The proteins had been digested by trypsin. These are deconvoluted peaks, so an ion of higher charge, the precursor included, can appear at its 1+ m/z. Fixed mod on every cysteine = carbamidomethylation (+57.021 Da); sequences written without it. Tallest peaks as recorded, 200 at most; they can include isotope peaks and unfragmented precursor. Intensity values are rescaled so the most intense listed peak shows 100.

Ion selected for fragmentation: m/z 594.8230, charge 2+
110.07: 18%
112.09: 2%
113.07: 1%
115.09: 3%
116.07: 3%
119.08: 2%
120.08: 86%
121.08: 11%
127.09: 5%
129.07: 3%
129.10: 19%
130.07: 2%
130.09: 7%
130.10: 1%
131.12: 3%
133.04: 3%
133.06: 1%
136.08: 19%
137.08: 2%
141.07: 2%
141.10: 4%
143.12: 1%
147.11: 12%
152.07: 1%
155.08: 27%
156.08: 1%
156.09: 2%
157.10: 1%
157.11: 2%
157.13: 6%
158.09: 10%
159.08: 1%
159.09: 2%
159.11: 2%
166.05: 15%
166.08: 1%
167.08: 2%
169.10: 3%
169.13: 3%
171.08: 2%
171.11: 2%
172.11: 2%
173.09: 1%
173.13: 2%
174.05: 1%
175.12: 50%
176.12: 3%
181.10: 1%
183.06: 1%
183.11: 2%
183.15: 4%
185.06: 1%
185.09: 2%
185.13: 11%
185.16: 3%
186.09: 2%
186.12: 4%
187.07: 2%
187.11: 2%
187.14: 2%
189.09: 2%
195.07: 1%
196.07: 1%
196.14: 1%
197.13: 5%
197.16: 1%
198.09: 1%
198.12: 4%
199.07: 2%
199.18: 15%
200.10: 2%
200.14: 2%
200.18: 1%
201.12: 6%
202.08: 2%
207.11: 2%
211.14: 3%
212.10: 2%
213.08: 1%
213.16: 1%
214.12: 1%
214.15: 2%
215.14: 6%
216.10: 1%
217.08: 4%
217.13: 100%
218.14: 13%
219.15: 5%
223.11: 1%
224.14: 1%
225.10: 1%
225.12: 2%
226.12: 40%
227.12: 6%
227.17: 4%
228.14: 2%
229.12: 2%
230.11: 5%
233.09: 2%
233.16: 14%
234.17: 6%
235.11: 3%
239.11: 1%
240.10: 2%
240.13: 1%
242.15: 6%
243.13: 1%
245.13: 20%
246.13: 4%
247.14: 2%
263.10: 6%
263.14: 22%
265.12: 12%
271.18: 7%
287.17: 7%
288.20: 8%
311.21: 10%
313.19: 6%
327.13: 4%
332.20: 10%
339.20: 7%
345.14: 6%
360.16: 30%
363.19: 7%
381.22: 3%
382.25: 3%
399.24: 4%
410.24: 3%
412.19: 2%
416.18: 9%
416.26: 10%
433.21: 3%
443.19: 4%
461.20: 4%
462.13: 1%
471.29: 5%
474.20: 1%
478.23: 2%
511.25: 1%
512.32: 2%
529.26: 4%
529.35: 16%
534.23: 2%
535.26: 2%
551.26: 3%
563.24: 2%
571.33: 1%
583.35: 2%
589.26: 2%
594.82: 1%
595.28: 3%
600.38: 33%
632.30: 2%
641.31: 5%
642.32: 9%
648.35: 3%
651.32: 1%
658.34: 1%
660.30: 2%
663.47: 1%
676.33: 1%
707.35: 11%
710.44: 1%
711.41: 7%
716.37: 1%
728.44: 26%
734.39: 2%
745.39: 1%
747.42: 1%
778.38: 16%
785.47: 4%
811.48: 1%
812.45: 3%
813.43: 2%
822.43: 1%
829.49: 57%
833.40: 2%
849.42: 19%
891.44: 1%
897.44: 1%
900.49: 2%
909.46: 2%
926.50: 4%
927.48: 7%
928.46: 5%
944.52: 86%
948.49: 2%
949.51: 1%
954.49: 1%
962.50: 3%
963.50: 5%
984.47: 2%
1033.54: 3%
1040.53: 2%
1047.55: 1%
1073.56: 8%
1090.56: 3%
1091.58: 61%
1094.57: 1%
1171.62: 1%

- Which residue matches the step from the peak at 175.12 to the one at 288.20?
  The observed gap, 113.08, agrees with the residue mass of leucine or isoleucine (L/I), 113.08.

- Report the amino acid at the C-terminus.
  R, that is, arginine.

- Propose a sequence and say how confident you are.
  PFDTQALQIR
Est. probability: 0.99

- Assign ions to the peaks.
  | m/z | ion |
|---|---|
| 175.12 | y(1) |
| 288.20 | y(2) |
| 416.26 | y(3) |
| 529.35 | y(4) |
| 600.38 | y(5) |
| 728.44 | y(6) |
| 829.49 | y(7) |
| 944.52 | y(8) |
| 1091.58 | y(9) |
| 245.13 | b(2) |
| 360.16 | b(3) |
| 461.20 | b(4) |
| 589.26 | b(5) |
| 660.30 | b(6) |
| 157.11 | y(1)-18 |
| 158.09 | y(1)-17 |
| 271.18 | y(2)-17 |
| 399.24 | y(3)-17 |
| 512.32 | y(4)-17 |
| 583.35 | y(5)-17 |
| 711.41 | y(6)-17 |
| 811.48 | y(7)-18 |
| 812.45 | y(7)-17 |
| 926.50 | y(8)-18 |
| 927.48 | y(8)-17 |
| 1073.56 | y(9)-18 |
| 443.19 | b(4)-18 |
| 217.13 | a(2) |
| 433.21 | a(4) |
| 594.82 | p^2+ |
| 157.13 | internal AL-28 |
| 172.11 | internal QA-28 |
| 185.13 | internal AL |
| 189.09 | internal DT-28 |
| 199.07 | internal DT-18 |
| 200.10 | internal QA |
| 212.10 | internal TQ-18 |
| 214.15 | internal LQ-28 |
| 217.08 | internal DT |
| 230.11 | internal TQ |
| 235.11 | internal FD-28 |
| 242.15 | internal LQ |
| 263.10 | internal FD |
| 313.19 | internal QAL |
| 327.13 | internal DTQ-18 |
| 345.14 | internal DTQ |
| 416.18 | internal DTQA |
| 112.09 | immonium R-17 |
| 120.08 | immonium F |
| 121.08 | immonium F 13C |
| 176.12 | y(1) 13C |
| 218.14 | a(2) 13C |
| 246.13 | b(2) 13C |

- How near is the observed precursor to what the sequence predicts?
  The error is +1.3 ppm, given a calculated m/z of 594.8222.